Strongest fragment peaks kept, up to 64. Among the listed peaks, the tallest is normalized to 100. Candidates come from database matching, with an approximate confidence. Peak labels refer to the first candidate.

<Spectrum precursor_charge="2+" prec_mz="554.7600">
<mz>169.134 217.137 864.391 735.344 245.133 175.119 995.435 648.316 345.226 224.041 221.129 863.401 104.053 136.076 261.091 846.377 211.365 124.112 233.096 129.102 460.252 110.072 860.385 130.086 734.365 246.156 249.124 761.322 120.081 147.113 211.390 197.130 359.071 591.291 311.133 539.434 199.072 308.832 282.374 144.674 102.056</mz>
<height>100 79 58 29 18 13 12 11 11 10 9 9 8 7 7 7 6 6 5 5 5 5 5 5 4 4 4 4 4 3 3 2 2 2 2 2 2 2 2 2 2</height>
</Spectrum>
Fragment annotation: 217.137 (a2) | 864.391 (y8) | 735.344 (y7) | 245.133 (b2) | 175.119 (y1) | 995.435 (y9) | 648.316 (y6) | 345.226 (y3) | 104.053 (M immonium) | 261.091 (internal ME) | 846.377 (y8-H2O) | 233.096 (internal ME-CO) | 460.252 (y4) | 246.156 (y2) | 591.291 (y5) | 102.056 (E immonium)
Top candidate: LMESGMN[+0.9840]VAR, very high
Modified residues: deamidation on N7; Calculated monoisotopic mass: 1107.5053 Da; Precursor mass error: +0.2 ppm; Explained intensity: 57%; Bond coverage: 9 of 9; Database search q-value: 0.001; From protein: Pyruvate kinase (pyk, P80885); Location: 23-32; Organism: Bacillus subtilis

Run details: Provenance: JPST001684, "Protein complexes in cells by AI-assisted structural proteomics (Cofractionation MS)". This sample is of Bacillus subtilis subsp. subtilis str. 168 origin. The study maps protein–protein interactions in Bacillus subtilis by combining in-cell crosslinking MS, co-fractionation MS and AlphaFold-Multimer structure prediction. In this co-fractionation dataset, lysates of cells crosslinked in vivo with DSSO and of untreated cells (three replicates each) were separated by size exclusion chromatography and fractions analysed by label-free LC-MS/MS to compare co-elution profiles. Conditions of this sample: strain: 168. The peptides come from proteins digested with trypsin. MS instrument: Q Exactive.